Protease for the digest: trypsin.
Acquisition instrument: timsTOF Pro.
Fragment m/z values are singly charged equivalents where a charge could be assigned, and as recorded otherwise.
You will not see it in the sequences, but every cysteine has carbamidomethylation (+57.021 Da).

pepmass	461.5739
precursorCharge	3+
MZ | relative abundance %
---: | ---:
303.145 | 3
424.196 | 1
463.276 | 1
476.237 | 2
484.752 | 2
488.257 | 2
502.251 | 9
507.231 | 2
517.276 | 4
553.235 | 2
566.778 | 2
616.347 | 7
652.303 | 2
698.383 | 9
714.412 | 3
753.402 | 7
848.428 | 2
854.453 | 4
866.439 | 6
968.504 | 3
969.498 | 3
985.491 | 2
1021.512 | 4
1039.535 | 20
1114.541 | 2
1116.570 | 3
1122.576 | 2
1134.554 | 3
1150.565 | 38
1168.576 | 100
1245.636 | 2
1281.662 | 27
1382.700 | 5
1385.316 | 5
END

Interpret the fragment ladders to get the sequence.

The 3+ precursor at m/z 461.5739 corresponds to a neutral mass of 1381.700 Da.

y series from the C-terminal end, starting value H2O + H+ (19.018):
y2 303.145: +284.127 = a gap consistent with F + H
y(n) 517.276: +214.131 = a gap consistent with L/I + T
y(n) 616.347: +99.071 = V
y(n) 753.402: +137.055 = H
y(n) 854.453: +101.051 = T
y(n) 968.504: +114.051 = N
y(n) 1039.535: +71.031 = A
y(n) 1168.576: +129.041 = E
y(n) 1281.662: +113.086 = L/I
Beyond the last y ion, up to the whole peptide (MH+): 101.05 = T

Partial sequence: TLEANTHV[gap 214.131][gap 284.127]. L stands for leucine or isoleucine, which have the same mass.

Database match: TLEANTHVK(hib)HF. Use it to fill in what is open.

K(hib) accounts for the 214.131 gap (calc. 214.132).
HF accounts for the 284.127 gap (calc. 284.127).
The peptide's calculated mass is 1381.699 Da.

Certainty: strong
Fragment assignments: y2 at 303.145, y3 at 517.276, y4 at 616.347, y5 at 753.402, y6 at 854.453, y7 at 968.504, y7(2+) at 484.752, y8 at 1039.535, y9 at 1168.576, y10 at 1281.662, b8 at 866.439, y7-17(2+) at 476.237, y9-18 at 1150.565, b8-18 at 848.428, parent at 1382.700, ANTH internal at 424.196